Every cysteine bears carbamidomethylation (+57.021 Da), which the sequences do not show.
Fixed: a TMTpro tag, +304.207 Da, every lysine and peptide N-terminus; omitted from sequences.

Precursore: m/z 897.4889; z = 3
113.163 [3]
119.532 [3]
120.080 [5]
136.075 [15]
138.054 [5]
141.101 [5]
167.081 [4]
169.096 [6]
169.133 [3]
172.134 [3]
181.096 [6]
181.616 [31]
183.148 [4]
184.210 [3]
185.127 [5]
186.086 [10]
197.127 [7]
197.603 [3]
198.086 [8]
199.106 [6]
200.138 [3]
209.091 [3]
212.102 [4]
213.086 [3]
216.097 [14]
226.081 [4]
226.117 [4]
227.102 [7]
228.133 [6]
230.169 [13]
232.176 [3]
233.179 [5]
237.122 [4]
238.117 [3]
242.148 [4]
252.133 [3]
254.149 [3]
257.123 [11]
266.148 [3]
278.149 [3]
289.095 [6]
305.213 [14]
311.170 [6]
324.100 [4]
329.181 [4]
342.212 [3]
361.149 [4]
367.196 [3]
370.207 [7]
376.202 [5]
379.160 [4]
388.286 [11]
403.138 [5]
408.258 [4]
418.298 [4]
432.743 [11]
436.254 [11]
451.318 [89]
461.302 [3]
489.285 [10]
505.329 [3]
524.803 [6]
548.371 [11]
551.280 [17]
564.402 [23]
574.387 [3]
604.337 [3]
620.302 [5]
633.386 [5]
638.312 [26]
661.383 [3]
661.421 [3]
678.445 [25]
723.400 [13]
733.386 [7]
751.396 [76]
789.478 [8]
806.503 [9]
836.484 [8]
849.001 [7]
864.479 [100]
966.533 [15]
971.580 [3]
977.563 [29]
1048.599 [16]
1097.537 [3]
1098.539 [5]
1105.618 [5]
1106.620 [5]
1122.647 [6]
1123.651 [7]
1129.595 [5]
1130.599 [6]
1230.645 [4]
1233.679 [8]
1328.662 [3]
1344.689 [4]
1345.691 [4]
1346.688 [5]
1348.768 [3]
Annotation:
m/z 451.318: y1 +K
m/z 564.402: y2 +I
m/z 678.445: y3 +N
m/z 806.503: y4 +Q
m/z 966.533: y5 +C
m/z 1129.595: y6 +Y
m/z 1230.645: y7 +T
m/z 1344.689: y8 +N
m/z 436.254: b1 +M
m/z 551.280: b2 +D
m/z 638.312: b3 +S
m/z 751.396: b4 +L
m/z 864.479: b5 +L
m/z 977.563: b6 +I
m/z 1048.599: b7 +A
m/z 1105.618: b8 +G
m/z 1233.679: b9 +Q
m/z 661.421: y3-NH3
m/z 789.478: y4-NH3
m/z 620.302: b3-H2O
m/z 733.386: b4-H2O
m/z 408.258: a1
m/z 723.400: a4
m/z 836.484: a5
m/z 185.127: IA internal
m/z 186.086: GQ internal
m/z 198.086: NT-H2O internal
m/z 200.138: IN-CO internal
m/z 216.097: NT internal
m/z 228.133: IN internal
m/z 242.148: QI internal
m/z 257.123: AGQ internal
m/z 289.095: CQ internal
m/z 311.170: INT-H2O internal
m/z 324.100: YC internal
m/z 329.181: INT internal
m/z 361.149: NTY-H2O internal
m/z 370.207: IAGQ internal
m/z 379.160: NTY internal
m/z 403.138: CQN internal
m/z 136.075: Imm-Y
m/z 305.213: whole tag
m/z 1106.620: b8 13C
m/z 1130.599: y6 13C
m/z 1345.691: y8 13C
m/z 1346.688: y8 13C2
Putative IDs:
1. MDSLLIAGQINTYCQNIK - confident, 99%
Modifications: only the fixed ones
Error: +0.8 ppm
Matched intensity: 70%
Bond coverage: 17 of 17
Taxon: Homo sapiens

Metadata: This sample is of Homo sapiens origin. Recorded for this sample: strain: RPE1; material: cells; tmt mix: wild type and Cdh1 mutant, barasertib and untreated. Proteins were cut into peptides with trypsin. The instrument in this experiment was Orbitrap Eclipse; ions were fragmented by HCD.